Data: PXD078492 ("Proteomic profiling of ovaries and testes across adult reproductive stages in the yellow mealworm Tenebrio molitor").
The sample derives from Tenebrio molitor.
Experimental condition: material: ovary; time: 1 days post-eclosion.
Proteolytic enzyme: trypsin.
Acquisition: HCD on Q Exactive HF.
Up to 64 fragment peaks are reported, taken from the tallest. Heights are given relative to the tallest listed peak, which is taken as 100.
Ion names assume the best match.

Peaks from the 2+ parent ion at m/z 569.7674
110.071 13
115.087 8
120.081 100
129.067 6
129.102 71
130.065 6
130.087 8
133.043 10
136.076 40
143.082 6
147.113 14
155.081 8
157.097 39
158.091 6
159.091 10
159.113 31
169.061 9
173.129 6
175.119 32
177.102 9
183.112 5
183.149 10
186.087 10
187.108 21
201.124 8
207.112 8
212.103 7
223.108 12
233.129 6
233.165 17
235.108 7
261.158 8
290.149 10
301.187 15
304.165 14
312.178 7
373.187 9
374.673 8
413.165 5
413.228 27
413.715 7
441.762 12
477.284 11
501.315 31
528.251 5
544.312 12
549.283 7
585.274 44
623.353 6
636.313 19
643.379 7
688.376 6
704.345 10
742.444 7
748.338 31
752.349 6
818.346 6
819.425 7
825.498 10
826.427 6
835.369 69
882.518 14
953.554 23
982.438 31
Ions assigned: y1 175.12; y7 982.44; b1 157.10; b2 304.17; b5 704.35; b6 835.37; y1-NH3 158.09; b6-NH3 818.35; a1 129.10; F immonium 120.08
Likeliest peptide: [+43.0058]-LFRDEMER - 80%; or another sequence or form - 20%
Neutral mass: 1137.520 Da